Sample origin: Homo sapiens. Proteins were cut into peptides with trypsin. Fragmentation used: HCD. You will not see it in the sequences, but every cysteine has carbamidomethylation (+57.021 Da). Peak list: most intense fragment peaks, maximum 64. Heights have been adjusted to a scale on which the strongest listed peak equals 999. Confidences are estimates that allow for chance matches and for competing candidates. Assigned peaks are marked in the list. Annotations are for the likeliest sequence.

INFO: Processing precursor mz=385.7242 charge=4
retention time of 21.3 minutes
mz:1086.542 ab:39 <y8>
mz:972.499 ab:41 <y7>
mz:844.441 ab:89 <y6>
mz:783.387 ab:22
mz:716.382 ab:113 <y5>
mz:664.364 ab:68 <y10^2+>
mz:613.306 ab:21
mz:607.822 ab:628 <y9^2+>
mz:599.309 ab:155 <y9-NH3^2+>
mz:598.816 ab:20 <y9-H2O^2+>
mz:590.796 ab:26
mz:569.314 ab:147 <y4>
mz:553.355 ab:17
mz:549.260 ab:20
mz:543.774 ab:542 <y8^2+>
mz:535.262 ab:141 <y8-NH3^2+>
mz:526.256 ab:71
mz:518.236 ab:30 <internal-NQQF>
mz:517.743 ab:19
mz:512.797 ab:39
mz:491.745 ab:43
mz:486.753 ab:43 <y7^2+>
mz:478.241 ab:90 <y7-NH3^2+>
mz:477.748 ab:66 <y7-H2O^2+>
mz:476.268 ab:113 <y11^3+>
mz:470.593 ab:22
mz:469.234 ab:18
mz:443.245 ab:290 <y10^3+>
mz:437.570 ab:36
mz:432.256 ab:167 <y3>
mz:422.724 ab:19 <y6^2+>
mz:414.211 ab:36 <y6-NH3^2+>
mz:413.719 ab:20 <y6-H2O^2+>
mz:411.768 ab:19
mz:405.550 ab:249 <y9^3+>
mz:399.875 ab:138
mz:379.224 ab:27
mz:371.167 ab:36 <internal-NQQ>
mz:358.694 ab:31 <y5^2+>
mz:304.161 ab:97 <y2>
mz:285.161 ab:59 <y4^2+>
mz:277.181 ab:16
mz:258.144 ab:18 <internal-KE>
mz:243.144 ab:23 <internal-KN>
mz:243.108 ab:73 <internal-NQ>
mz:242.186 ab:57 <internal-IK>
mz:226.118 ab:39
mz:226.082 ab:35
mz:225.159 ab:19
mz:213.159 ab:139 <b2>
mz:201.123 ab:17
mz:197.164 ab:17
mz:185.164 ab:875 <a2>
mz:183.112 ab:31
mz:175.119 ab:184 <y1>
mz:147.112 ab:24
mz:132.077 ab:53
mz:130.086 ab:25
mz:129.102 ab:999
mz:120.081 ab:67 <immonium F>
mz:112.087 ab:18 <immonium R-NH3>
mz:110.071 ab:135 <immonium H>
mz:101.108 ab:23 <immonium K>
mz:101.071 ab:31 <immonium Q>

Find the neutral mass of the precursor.
1538.868 Da, i.e. (m/z − 1.00728) × 4.

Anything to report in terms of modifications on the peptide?
None to report.

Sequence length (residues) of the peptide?
The peptide has 12 residues.

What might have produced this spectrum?
LVIKNQQFHKER
How sure: almost certain